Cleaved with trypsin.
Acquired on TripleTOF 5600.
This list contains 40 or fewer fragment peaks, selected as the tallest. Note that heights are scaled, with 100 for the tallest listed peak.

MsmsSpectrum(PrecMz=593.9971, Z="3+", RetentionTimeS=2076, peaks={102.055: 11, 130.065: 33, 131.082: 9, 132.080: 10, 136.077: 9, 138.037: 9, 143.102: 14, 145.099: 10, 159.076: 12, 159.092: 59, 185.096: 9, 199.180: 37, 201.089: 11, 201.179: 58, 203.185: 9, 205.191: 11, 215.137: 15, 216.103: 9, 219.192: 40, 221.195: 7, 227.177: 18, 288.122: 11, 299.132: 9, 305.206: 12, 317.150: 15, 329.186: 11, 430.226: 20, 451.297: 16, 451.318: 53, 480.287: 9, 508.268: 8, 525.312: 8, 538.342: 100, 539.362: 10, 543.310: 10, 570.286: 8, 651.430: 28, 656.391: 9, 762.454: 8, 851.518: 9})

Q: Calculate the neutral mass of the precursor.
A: From (m/z − 1.00728) × 3 we get 1778.969 Da.

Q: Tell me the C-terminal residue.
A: K (lysine).

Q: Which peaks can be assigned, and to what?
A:
- 451.318: y(1)
- 538.342: y(2)
- 651.430: y(3)
- 851.518: y(5)
- 227.177: b(2)
- 543.310: b(5)
- 656.391: b(6)
- 762.454: y(4)-H2O
- 525.312: b(5)-H2O
- 199.180: a(2)
- 131.082: int(SA-CO)
- 159.076: int(SA)
- 201.089: int(AE)
- 215.137: int(LT)
- 288.122: int(SAE)
- 329.186: int(TNL)
- 430.226: int(LTTN)
- 102.055: imm. E
- 159.092: imm. W
- 305.206: tag ion

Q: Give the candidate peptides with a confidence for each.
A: ILTTNLWSAELSK[iTRAQ8plex], probability 0.95

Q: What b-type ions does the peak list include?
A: b2, b5 and b6.